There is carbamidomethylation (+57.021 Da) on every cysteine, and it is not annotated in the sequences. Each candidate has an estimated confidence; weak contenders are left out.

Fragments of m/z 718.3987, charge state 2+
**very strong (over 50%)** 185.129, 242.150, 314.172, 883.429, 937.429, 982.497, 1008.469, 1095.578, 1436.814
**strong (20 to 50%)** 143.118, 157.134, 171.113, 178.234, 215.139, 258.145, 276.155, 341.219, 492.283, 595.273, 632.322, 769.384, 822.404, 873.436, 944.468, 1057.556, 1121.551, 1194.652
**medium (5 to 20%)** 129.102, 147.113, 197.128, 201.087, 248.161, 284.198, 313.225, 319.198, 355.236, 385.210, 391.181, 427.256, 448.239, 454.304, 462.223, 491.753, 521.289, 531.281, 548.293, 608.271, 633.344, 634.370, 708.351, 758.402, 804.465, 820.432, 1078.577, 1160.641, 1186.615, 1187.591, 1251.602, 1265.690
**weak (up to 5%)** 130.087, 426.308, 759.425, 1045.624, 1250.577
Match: GLAVLVNHGIADEK (99%)
Modifications: none; Monoisotopic mass: 1434.7831 Da; Precursor error: -0.2 ppm; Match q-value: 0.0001; Observed mass: 1434.783 Da
Peak assignments: 129.10: y1-H2O, 130.09: y1-NH3, 143.12: a2, 147.11: y1, 157.13: internal LA-CO, 171.11: b2, 185.13: internal LA, 242.15: b3, 258.15: y2-H2O, 276.16: y2, 284.20: internal LAV, 313.23: a4, 341.22: b4, 391.18: y3, 426.31: a5, 454.30: b5, 462.22: y4, 491.75: y9++, 548.29: y10++, 632.32: y6, 633.34: y12++, 769.38: y7, 804.47: b8, 883.43: y8, 982.50: y9, 1045.62: b11, 1095.58: y10, 1160.64: b12, 1194.65: y11, 1265.69: y12

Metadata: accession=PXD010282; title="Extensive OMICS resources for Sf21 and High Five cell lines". Species listed for the study: Spodoptera frugiperda and Trichoplusia ni. Sample details: strain: High Five; material: cells; extract: tryptic peptides, high pH reversed-phase prefractionated; method: MaxQuant Andromeda peak list, HCD FTMS. Proteolysis: trypsin. Where isotope peaks gave a fragment's charge, it was converted to its singly charged m/z.